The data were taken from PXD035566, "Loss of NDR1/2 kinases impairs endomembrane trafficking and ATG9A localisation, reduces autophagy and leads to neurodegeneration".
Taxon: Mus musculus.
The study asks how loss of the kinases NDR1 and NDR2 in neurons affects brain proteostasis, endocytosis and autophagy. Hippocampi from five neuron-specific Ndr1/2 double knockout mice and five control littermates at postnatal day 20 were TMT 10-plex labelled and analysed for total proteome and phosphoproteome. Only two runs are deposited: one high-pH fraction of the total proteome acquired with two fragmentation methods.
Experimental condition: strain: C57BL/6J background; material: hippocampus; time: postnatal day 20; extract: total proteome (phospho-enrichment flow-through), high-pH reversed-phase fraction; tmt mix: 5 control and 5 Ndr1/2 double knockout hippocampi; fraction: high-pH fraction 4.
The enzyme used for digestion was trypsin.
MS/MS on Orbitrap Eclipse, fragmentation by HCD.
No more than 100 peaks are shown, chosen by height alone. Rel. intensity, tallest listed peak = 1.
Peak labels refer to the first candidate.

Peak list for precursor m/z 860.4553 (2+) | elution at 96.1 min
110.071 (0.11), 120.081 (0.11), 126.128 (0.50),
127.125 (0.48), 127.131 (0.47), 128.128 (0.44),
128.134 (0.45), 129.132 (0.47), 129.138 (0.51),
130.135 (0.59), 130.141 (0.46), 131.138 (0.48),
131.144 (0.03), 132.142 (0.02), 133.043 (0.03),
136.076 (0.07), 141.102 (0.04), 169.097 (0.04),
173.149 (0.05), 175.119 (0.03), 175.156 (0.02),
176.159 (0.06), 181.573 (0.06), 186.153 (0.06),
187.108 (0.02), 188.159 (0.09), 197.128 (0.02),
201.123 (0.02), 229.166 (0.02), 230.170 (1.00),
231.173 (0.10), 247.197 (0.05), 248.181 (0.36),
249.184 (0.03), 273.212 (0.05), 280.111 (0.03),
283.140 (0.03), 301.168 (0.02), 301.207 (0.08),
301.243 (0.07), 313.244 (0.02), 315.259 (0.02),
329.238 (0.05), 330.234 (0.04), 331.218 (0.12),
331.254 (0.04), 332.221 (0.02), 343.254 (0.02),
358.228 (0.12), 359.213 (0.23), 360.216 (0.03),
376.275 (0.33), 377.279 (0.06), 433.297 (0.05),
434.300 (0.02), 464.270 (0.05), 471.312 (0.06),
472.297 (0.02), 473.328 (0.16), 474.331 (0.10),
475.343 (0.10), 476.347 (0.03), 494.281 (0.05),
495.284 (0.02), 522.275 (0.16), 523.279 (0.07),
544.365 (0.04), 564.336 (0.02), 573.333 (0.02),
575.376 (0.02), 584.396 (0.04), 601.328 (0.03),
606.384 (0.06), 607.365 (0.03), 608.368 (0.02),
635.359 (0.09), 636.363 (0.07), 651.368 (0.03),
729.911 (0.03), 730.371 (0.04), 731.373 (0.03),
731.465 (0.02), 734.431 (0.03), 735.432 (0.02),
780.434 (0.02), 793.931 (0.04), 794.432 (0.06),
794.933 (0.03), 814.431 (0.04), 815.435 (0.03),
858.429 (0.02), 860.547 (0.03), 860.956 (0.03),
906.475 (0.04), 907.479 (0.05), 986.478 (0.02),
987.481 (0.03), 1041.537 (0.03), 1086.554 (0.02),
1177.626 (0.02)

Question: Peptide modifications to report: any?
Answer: Yes - a TMT 6/10/11-plex tag on the N-terminus and a TMT 6/10/11-plex tag on K11.

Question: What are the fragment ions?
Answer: 376.275 y1 +K[TMT6plex] | 433.297 y2 +G | 564.336 y3 +M | 651.368 y4 +S | 814.431 y5 +Y | 986.478 y7 +GD | 359.213 b1 +[TMT6plex]-E | 522.275 b2 +Y | 635.359 b3 +L | 734.431 b4 +V | 906.475 b6 +GD | 331.218 a1 | 494.281 a2 | 607.365 a3 | 136.076 imm. Y | 230.170 intact tag | 126.128 tag reporter | 127.125 tag reporter | 127.131 tag reporter | 128.128 tag reporter | 128.134 tag reporter | 129.132 tag reporter | 129.138 tag reporter | 130.135 tag reporter | 130.141 tag reporter | 131.138 tag reporter | 131.144 tag reporter | 132.142 tag reporter M+1 | 231.173 intact tag M+1 | 332.221 a1 M+1 | 360.216 b1 M+1 | 377.279 y1 M+1 | 434.300 y2 M+1 | 495.284 a2 M+1 | 523.279 b2 M+1 | 608.368 a3 M+1 | 636.363 b3 M+1 | 735.432 b4 M+1 | 815.435 y5 M+1 | 907.479 b6 M+1

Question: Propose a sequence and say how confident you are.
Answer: [TMT6plex]-EYLVGDYSMGK[TMT6plex] 0.99

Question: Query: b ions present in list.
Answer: b1, b2, b3, b4 and b6.

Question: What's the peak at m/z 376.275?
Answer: You are looking at y1 at m/z 376.275, which corresponds to the last residue (K), charge 1+.